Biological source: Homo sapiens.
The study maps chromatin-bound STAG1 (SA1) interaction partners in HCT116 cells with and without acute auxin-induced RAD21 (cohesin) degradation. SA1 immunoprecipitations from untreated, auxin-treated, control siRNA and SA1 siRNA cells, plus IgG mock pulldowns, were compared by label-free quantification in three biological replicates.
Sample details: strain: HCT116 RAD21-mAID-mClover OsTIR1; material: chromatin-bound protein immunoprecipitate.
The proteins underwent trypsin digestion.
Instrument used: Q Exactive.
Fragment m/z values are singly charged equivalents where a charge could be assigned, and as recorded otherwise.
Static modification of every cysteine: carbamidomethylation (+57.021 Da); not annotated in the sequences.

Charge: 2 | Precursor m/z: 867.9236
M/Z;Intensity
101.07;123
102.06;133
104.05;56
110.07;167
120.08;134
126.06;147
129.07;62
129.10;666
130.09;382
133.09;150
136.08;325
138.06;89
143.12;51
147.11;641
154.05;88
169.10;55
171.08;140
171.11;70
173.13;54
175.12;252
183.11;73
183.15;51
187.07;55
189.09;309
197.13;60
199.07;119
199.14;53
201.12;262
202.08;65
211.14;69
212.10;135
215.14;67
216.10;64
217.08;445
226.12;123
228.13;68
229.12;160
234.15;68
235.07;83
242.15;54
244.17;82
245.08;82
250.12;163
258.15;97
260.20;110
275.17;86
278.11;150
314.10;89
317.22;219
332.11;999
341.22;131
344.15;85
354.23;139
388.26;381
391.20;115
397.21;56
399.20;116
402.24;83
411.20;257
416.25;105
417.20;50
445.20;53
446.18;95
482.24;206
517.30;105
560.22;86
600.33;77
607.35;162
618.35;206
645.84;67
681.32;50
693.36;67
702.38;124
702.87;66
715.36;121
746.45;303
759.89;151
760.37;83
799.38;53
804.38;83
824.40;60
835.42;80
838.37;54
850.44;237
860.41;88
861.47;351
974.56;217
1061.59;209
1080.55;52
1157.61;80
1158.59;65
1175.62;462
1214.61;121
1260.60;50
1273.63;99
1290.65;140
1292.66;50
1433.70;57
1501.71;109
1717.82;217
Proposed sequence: SEDLDNSIDKTEAGIK [99%]
Chemical formula: C71H119N19O31 | Monoisotopic mass: 1733.8319 Da | Intensity explained: 59% | Backbone bonds with an ion: 15 of 15 | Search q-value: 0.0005 | Protein: Structural maintenance of chromosomes protein 3 (SMC3, Q9UQE7) | Species: Homo sapiens | Observed mass: 1733.833 Da | Residues the ladder does not order: none
Peak annotations: 101.07 int(AG-CO); 102.06 Imm-E; 129.07 int(AG); 129.10 y(1)-H2O; 130.09 y(1)-NH3; 143.12 int(GI-CO); 147.11 y(1); 171.11 int(GI); 173.13 int(SI-CO); 183.11 int(SI-H2O); 189.09 a(2); 199.07 b(2)-H2O; 201.12 int(SI); 202.08 int(NS); 217.08 b(2); 229.12 int(DL); 242.15 int(AGI); 245.08 int(ED); 260.20 y(2); 314.10 b(3)-H2O; 317.22 y(3); 332.11 b(3); 344.15 int(DLD); 388.26 y(4); 417.20 a(4); 445.20 b(4); 517.30 y(5); 560.22 b(5); 600.33 y(6)-H2O; 618.35 y(6); 645.84 y(12)^2; 693.36 y(13)-H2O^2; 702.38 y(13)^2; 746.45 y(7); 759.89 y(14)^2; 824.40 y(15)^2; 861.47 y(8); 974.56 y(9); 1061.59 y(10); 1157.61 y(11)-H2O; 1158.59 y(11)-NH3; 1175.62 y(11); 1273.63 y(12)-NH3; 1290.65 y(12); 1501.71 y(14)-NH3